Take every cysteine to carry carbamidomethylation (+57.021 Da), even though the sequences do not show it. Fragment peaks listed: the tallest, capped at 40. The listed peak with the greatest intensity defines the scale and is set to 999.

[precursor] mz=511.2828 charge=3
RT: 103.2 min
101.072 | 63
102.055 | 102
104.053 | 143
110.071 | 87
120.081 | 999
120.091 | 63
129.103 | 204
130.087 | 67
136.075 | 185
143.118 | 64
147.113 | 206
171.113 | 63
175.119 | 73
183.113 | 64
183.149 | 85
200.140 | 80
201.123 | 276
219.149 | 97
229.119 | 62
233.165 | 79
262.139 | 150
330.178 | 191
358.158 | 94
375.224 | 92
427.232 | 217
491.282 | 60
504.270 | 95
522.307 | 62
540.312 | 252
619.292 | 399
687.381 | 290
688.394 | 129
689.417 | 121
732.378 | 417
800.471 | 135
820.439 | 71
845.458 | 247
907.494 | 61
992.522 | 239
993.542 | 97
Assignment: KSNPLFLLDEIDK (99%)
Theoretical neutral mass: 1530.8294 Da; Precursor error: -1.8 ppm; Share of listed intensity explained: 74%; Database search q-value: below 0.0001; Residues whose order the peaks leave open: K1-N3
Fragment annotation: 120.081 (immonium F) | 732.378 (y6) | 619.292 (y5) | 687.381 (b6) | 201.123 (int LD-CO) | 540.312 (b5) | 845.458 (y7) | 992.522 (y8) | 427.232 (b4) | 147.113 (y1) | 129.103 (y1-H2O) | 330.178 (b3) | 262.139 (y2) | 800.471 (b7) | 102.055 (immonium E) | 504.270 (y4) | 358.158 (int LDE) | 375.224 (y3) | 130.087 (y1-NH3) | 229.119 (int LD) | 522.307 (b5-H2O)

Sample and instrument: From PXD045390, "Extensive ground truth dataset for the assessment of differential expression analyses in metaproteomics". Digestion of the proteins employed trypsin. Fragmentation: HCD; instrument: Orbitrap Exploris 480.